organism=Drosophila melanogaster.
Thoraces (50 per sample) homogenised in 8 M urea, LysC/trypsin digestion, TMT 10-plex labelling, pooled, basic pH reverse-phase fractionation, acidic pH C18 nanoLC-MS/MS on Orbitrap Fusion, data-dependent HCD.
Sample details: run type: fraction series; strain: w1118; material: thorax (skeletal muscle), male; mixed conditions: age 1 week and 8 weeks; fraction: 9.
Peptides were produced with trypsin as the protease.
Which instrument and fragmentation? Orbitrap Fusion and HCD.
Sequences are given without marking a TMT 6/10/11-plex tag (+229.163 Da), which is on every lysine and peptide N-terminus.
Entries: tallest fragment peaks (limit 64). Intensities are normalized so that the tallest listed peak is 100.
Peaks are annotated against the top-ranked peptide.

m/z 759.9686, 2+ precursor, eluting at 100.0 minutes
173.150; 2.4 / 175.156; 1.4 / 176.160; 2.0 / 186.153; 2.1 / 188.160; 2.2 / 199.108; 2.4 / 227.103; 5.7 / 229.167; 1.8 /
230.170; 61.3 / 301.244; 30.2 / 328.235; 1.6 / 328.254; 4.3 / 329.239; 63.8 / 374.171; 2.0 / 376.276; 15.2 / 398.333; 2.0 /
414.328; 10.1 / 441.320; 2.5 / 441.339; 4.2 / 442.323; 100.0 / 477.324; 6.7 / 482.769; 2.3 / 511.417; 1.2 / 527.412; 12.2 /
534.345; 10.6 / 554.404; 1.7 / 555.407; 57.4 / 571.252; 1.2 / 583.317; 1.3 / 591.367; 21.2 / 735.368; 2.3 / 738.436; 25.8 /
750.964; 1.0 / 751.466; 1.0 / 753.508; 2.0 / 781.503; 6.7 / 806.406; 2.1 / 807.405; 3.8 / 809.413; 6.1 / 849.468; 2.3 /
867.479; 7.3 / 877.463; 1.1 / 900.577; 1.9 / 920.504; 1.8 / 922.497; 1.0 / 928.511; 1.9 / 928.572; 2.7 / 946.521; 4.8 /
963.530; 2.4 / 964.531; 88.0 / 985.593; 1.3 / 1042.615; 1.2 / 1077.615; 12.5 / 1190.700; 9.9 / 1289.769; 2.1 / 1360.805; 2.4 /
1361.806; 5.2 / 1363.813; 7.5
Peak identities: b2 at 442.323, y7 at 964.531, b1 at 329.239, intact tag at 230.170, b3 at 555.407, a1 at 301.244, y5 at 738.436, y4 at 591.367, y1 at 376.276, y8 at 1077.615, a3 at 527.412, y3 at 534.345, a2 at 414.328, y9 at 1190.700, y6 at 867.479, y2 at 477.324, b5 at 781.503, internal-PE at 227.103, y7-H2O at 946.521, b6 at 928.572, internal-PE-CO at 199.108, y7 2+ at 482.769, y6-H2O at 849.468, internal-PEF at 374.171, a5 at 753.508, a6 at 900.577, b7 at 985.593, b8 at 1042.615, p-H2O 2+ M+1 at 751.466, p-H2O 2+ at 750.964
Sequences that fit:
1. VLLPEFGGTK	99%
Mods: only the fixed ones
Chemical formula: C66[13C]8H121N13[15N]2O18
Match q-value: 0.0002
Protein: 10 kDa heat shock protein, mitochondrial (Dmel\CG11267, Q9VU35)
Organism: Drosophila melanogaster
Neutral mass: 1517.923 Da
Order not shown by the fragments: none